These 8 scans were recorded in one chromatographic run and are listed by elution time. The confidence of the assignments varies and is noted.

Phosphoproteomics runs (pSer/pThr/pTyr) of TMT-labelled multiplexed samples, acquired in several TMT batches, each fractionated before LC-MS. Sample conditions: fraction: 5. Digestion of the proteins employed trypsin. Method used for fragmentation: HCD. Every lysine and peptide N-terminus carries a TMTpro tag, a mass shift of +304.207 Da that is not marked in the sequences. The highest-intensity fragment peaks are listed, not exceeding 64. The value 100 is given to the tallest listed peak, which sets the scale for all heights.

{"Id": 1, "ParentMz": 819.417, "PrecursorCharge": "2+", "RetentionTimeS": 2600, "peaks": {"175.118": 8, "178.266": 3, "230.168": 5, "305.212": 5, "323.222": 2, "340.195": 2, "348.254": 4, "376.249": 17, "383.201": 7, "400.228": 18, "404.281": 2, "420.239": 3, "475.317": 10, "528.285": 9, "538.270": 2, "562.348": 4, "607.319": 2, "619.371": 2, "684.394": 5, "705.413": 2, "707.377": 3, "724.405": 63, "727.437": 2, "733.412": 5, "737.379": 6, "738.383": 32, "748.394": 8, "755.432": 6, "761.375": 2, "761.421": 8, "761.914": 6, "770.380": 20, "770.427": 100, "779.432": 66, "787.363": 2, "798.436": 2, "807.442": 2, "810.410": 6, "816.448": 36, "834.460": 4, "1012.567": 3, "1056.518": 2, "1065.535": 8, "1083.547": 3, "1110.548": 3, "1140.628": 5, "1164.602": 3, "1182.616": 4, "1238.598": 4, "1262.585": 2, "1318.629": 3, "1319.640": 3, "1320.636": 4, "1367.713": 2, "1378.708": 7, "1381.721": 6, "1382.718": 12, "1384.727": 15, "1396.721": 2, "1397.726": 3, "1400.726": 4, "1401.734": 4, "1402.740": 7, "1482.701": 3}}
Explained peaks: 175.118 y1 | 305.212 whole tag | 348.254 a1 | 376.249 b1 | 383.201 y3-NH3 | 400.228 y3 | 475.317 b2 | 528.285 y4 | 562.348 b3 | 619.371 b4 | 705.413 a5 | 707.377 y6-NH3 | 724.405 y6 | 733.412 b5 | 770.427 p-H3PO4++ | 807.442 y7-H3PO4 | 810.410 p-H2O++ | 816.448 b6-H3PO4 | 1012.567 b8-H3PO4 | 1065.535 y10-H3PO4 | 1110.548 b8 | 1140.628 b9-H3PO4 | 1164.602 y11-H3PO4 | 1238.598 b9 | 1262.585 y11 | 1318.629 b10-NH3 | 1319.640 b10-NH3 isotope | 1320.636 b10-NH3 2nd isotope
Shortlist:
* AVSGNT(+79.97)PVQPQR: near certain, 99%

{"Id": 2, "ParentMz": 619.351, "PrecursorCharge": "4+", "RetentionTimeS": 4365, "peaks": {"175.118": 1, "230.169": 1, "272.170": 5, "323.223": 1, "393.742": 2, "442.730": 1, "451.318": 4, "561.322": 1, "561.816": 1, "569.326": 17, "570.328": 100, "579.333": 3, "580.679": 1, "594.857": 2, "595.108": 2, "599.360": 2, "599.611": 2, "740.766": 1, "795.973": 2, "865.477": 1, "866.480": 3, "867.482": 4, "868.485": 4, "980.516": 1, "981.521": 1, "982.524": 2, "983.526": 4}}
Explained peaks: 393.742 b4-H3PO4++ | 442.730 b4++ | 451.318 y1 | 594.857 p-H3PO4++++ | 595.108 p-H3PO4++++ isotope | 795.973 y9++ | 981.521 b5
Shortlist:
* LERT(+79.97)PNGPNIDKK: long shot, 30%

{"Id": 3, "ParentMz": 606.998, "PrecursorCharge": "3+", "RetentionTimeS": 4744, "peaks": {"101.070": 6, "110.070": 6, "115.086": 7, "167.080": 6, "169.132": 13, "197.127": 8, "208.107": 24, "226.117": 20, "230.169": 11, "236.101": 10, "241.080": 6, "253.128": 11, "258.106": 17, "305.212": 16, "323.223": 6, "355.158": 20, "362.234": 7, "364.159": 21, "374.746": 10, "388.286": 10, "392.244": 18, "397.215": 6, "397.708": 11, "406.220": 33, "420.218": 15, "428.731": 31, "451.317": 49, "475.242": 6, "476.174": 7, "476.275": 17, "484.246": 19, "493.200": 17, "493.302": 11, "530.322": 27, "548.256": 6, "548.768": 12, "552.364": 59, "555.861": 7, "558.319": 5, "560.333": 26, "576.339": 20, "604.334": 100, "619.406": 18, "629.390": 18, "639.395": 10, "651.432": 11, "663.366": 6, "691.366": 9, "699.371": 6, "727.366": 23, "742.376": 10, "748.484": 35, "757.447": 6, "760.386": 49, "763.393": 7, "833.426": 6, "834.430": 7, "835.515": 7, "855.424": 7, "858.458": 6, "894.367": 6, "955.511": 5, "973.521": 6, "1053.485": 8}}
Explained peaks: 101.070 imm Q | 305.212 whole tag | 362.234 b1 | 374.746 y4++ | 451.317 y1 | 530.322 b3-H3PO4 | 552.364 y2 | 629.390 b4-H3PO4 | 651.432 y3 | 699.371 a4 | 727.366 b4 | 748.484 y4 | 757.447 b5-H3PO4 | 835.515 y5 | 855.424 b5 | 973.521 b7-H3PO4 | 1053.485 b7-H2O
Shortlist:
* GS(+79.97)VVQESPVTK: very likely, 95%

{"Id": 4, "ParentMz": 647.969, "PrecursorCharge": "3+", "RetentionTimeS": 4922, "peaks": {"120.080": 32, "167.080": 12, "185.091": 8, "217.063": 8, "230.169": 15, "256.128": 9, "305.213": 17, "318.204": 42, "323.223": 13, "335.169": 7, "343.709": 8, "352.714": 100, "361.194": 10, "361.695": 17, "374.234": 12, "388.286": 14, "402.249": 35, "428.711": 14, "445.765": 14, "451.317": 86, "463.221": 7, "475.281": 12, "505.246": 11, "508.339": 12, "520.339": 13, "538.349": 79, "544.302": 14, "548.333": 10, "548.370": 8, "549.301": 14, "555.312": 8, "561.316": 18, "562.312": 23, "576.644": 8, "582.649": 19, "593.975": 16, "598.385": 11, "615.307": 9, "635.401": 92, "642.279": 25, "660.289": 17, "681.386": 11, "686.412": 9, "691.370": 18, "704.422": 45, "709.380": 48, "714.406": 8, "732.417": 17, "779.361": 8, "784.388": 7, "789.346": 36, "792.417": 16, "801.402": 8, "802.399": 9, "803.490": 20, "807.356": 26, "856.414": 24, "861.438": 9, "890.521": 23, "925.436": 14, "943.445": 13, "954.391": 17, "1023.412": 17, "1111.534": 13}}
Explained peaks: 120.080 imm F | 167.080 int PS-H2O | 185.091 int PS | 305.213 whole tag | 318.204 y3++ | 352.714 y4-H3PO4++ | 402.249 y5-H3PO4++ | 445.765 y6-H3PO4++ | 451.317 y1 | 475.281 b2-H3PO4 | 520.339 y2-H2O | 538.349 y2 | 562.312 b3-H3PO4 | 615.307 p-H3PO4+++ | 635.401 y3 | 642.279 b3-H2O | 660.289 b3 | 704.422 y4-H3PO4 | 709.380 b4-H3PO4 | 779.361 a4 | 784.388 y4-H2O | 789.346 b4-H2O | 802.399 y4 | 803.490 y5-H3PO4 | 807.356 b4 | 856.414 b5-H3PO4 | 890.521 y6-H3PO4 | 943.445 b6-H3PO4 | 954.391 b5 | 1023.412 b6-H2O
Shortlist:
* S(+79.97)TSFM(+15.99)SVS(+79.97)PSK: near certain, 98%

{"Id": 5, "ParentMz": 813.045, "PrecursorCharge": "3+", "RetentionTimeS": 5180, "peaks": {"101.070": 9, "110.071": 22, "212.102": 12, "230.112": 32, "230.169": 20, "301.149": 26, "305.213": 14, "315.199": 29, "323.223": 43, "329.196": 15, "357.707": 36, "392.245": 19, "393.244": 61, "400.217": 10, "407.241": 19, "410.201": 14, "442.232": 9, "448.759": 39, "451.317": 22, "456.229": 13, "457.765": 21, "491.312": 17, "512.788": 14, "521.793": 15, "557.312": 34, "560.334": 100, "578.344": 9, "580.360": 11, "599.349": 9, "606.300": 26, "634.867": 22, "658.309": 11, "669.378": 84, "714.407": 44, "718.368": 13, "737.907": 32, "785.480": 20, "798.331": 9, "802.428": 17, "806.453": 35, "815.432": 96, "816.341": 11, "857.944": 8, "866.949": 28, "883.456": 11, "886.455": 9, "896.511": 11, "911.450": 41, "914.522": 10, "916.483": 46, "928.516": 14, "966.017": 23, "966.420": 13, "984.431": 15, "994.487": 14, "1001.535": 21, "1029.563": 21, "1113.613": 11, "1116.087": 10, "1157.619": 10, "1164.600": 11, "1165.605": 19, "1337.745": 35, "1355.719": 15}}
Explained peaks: 101.070 imm Q | 305.213 whole tag | 392.245 b1 | 815.432 y7 | 816.341 b5-H3PO4 | 928.516 y8 | 984.431 b7-H3PO4 | 1029.563 y9 | 1157.619 y10 | 1355.719 y12
Shortlist:
* STS(+79.97)SS(+79.97)PAPTQTLPNSITQR: long shot, 35%
* STSS(+79.97)S(+79.97)PAPTQTLPNSITQR: long shot, 20%
* ST(+79.97)SSS(+79.97)PAPTQTLPNSITQR: long shot, 15%
* STS(+79.97)S(+79.97)SPAPTQTLPNSITQR: long shot, 5%

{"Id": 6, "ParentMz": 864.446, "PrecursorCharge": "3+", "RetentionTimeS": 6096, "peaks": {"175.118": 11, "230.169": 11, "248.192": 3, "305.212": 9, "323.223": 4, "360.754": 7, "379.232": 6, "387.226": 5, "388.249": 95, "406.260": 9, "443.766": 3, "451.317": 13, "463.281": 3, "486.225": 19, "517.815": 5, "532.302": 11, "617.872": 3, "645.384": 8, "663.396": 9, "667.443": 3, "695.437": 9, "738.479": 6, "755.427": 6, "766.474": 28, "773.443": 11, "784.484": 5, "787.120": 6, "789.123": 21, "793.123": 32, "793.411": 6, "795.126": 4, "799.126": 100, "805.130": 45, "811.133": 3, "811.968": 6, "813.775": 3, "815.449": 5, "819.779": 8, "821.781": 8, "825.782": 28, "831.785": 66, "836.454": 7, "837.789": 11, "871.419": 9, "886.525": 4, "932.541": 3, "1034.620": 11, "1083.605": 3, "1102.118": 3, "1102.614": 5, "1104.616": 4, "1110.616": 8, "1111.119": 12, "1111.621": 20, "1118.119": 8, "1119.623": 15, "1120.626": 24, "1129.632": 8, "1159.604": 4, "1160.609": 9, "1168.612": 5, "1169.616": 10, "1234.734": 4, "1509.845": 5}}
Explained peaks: 175.118 y1 | 305.212 whole tag | 360.754 y3++ | 406.260 b1 | 463.281 b2 | 517.815 y7-H3PO4++ | 532.302 b3-H3PO4 | 617.872 y9-H3PO4++ | 645.384 b4-H3PO4 | 755.427 y12-H3PO4++ | 773.443 b5-H3PO4 | 811.968 y13-H3PO4++ | 831.785 p-H3PO4+++ | 871.419 b5 | 886.525 b6-H3PO4 | 932.541 y15-H3PO4++ | 1034.620 y7-H3PO4 | 1234.734 y9-H3PO4 | 1509.845 y12-H3PO4
Shortlist:
* TGS(+79.97)LQLSSTSIGTSS(+79.97)LKR: toss-up, 40%
* TGS(+79.97)LQLSSTSIGTS(+79.97)SLKR: long shot, 35%
* TGS(+79.97)LQLSSTSIGT(+79.97)SSLKR: long shot, 20%

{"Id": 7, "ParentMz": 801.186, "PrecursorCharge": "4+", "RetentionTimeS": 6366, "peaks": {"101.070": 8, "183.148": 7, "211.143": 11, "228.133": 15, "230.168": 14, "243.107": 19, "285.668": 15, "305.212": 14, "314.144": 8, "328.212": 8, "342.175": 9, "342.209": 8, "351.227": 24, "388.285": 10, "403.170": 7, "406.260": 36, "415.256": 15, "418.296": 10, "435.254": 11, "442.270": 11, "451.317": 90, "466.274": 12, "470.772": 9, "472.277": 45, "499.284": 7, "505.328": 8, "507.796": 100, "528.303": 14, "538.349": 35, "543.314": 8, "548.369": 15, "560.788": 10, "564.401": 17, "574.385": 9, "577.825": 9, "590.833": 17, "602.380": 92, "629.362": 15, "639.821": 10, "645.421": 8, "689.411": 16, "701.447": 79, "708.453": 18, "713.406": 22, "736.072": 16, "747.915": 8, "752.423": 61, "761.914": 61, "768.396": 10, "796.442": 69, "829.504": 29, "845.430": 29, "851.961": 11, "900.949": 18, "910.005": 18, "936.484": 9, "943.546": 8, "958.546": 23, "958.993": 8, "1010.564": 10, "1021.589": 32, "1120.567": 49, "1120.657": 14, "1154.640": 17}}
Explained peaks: 101.070 imm Q | 228.133 int VQ | 243.107 int QN | 305.212 whole tag | 314.144 int QNA | 342.175 int VQN | 406.260 b1 | 451.317 y1 | 538.349 y2 | 574.385 a3 | 602.380 b3 | 629.362 y9++ | 701.447 b4 | 708.453 y4 | 713.406 y11++ | 747.915 y12-H3PO4++ | 796.442 y13-H3PO4++ | 829.504 b5 | 845.430 y13++ | 900.949 y14-NH3++ | 910.005 y15-H3PO4++ | 943.546 b6 | 958.993 y15++ | 1021.589 y7 | 1120.657 y8 | 1154.640 b9-H2O
Shortlist:
* TPVVQNAASIVQPS(+79.97)PAHVGQQGLSK: near certain, 99%

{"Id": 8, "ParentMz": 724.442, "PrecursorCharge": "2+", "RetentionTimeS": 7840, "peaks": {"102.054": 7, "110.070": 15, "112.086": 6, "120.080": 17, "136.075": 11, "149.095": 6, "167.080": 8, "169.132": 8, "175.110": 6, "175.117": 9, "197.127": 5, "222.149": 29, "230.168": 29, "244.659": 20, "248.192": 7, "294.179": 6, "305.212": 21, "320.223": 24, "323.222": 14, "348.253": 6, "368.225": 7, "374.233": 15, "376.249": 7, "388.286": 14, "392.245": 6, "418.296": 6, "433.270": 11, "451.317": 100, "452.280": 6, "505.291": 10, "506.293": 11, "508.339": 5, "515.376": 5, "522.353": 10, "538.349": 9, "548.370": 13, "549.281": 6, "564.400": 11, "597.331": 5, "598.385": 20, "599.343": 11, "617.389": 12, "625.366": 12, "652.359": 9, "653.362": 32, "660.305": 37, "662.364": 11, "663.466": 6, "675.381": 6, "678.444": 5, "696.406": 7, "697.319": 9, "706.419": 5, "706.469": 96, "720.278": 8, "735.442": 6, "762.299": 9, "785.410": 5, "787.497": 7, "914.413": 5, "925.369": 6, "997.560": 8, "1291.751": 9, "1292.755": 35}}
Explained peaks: -
Shortlist: unidentified